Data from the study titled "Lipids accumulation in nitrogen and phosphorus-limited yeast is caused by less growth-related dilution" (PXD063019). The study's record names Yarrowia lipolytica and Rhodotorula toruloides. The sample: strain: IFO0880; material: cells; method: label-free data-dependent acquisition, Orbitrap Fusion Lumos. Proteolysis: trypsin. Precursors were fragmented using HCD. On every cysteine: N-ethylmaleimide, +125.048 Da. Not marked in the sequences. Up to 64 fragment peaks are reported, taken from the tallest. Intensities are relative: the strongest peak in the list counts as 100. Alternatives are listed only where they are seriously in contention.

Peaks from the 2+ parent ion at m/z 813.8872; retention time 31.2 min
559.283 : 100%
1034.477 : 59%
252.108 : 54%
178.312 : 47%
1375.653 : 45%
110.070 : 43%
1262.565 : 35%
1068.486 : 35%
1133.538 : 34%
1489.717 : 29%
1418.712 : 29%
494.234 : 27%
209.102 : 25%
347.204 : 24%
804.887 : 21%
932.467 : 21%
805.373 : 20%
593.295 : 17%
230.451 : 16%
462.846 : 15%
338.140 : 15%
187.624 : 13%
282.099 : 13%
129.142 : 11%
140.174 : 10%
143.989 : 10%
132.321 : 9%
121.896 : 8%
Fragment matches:
| m/z | ion |
|---|---|
| 347.204 | y(3) +TAR |
| 559.283 | y(5) +PD |
| 1034.477 | y(10) |
| 1133.538 | y(11) +V |
| 1262.565 | y(12) +E |
| 1375.653 | y(13) +L |
| 1489.717 | y(14) +N |
| 252.108 | b(2) +HN |
| 494.234 | b(4) +LE |
| 593.295 | b(5) +V |
| 1068.486 | b(10) |
| 804.887 | precursor-H2O++ |
| 805.373 | precursor-NH3++ |
| 110.070 | Imm-H |
First choice: HNLEVTSATDPDTAR
Reliability: 0.99
Also possible: -
Modifications: none
Molecular formula: C66H107N21O27
Calculated monoisotopic mass: 1625.7645 Da
Mass error: -2.9 ppm
Share of listed intensity explained: 69%
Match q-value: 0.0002
Observed mass: 1625.760 Da